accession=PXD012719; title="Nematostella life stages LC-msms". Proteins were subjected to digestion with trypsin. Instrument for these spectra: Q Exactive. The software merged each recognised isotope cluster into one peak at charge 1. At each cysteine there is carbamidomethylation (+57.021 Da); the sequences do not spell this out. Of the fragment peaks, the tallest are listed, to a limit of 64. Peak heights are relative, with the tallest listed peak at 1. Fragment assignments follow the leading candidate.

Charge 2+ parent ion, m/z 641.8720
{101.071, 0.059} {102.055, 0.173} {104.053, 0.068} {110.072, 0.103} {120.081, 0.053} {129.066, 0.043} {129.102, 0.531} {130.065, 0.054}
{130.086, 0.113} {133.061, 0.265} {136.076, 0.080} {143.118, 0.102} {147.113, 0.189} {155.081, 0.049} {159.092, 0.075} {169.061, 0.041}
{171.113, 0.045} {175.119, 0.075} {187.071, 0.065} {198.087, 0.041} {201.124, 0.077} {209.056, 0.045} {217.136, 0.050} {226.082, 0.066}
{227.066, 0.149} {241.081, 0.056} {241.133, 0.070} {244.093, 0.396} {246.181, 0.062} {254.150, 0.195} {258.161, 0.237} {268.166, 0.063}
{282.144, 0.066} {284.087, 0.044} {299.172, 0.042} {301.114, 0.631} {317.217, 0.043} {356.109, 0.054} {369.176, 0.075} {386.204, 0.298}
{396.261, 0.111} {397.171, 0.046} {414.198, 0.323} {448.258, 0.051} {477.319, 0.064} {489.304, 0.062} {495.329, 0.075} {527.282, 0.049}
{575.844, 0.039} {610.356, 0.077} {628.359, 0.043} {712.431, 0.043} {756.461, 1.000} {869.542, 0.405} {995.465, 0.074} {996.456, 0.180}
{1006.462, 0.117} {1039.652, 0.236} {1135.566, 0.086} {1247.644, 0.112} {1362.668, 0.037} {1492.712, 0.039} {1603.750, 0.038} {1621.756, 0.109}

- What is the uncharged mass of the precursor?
  It comes to 1281.729 Da, via (m/z − 1.00728) × 2.

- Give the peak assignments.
  y(1) +K (147.113); y(4) +KVD (489.304); y(7) +PGI (756.461); y(8) +I (869.542); y(10) +GI (1039.652); b(2) +DQ (244.093); b(3) +G (301.114); b(4) +I (414.198); b(5) +I (527.282); y(1)-H2O (129.102); y(1)-NH3 (130.086); y(11)-NH3++ (575.844); b(2)-H2O (226.082); b(2)-NH3 (227.066); b(3)-NH3 (284.087); b(4)-NH3 (397.171); a(4) (386.204); int(GI-CO) (143.118); int(PG) (155.081); int(GI) (171.113); int(IPG) (268.166); int(QGI) (299.172); int(PGIK) (396.261); int(PGIKV) (495.329); int(PGIKVD) (610.356); imm. Q (101.071)

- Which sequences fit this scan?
  DQGIIPGIKVDK, 99%

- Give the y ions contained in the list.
  y1, y4, y7, y8 and y10.

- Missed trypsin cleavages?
  missed=1; after K9.

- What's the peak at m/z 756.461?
  You are looking at y(7) at m/z 756.461, which corresponds to the last 7 residues (PGIKVDK), charge 1+.